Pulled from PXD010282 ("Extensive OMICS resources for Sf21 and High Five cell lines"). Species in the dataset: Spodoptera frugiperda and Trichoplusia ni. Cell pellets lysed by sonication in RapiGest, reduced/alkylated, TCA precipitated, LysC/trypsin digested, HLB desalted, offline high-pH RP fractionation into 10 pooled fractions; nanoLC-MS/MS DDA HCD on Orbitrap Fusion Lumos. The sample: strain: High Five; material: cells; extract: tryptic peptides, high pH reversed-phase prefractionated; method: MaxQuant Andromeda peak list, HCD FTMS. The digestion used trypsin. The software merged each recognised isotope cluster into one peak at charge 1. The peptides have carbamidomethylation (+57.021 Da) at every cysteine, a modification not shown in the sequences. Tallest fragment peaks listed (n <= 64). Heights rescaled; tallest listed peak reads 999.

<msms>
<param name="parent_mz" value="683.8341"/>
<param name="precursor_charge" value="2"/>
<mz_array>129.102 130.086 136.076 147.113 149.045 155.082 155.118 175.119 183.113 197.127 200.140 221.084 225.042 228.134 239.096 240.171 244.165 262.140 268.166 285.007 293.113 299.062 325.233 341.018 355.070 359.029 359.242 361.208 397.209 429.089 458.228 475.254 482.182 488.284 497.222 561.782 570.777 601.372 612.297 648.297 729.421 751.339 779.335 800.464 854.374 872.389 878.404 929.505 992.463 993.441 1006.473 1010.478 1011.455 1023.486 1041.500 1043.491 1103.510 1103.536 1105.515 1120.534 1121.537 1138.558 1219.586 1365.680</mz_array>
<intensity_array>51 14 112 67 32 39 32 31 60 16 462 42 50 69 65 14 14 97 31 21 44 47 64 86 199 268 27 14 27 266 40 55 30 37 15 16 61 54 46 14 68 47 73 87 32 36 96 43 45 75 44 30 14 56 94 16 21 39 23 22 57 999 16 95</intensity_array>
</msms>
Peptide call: [Gln->pyro-Glu]-QYYEAQLEALR
Confidence: 90%
Chemical formula: C62H91N15O20; Calculated monoisotopic mass: 1365.6565 Da; Precursor mass error: -2.1 ppm; Share of listed intensity explained: 9%; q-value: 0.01; Neutral mass: 1365.654 Da
Fragment annotation: immonium Y at 136.076, y1 at 175.119, y3 at 359.242, y4 at 488.284, y5 at 601.372, y6 at 729.421, y7 at 800.464, y8 at 929.505